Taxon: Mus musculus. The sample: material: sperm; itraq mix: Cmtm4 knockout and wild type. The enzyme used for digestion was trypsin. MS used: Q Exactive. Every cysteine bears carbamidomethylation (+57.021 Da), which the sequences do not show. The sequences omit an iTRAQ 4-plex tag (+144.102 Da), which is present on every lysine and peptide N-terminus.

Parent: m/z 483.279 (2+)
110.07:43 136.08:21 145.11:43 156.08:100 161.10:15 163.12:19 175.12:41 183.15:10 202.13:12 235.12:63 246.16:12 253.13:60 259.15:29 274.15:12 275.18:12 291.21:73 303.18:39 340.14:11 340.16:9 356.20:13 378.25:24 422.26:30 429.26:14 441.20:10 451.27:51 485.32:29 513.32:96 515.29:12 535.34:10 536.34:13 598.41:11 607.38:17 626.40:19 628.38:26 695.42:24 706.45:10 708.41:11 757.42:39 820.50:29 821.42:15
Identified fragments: y1 (156.08); y2 (253.13); y3 (340.16); b1 (202.13); b2 (303.18); b4 (513.32); b5 (626.40); y2-H2O (235.12); b6-H2O (695.42); a2 (275.18); a4 (485.32); a5 (598.41); imm(H) (110.07); cleaved tag (145.11)
Candidates:
  GTPLISPH (99%)
Intensity explained: 50%
Cleavages seen: 6 of 7
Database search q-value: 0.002
Organism: Mus musculus
Measured neutral mass: 964.543 Da
Specificity: one end was not made by the enzyme
Order taken from the database: P3-L4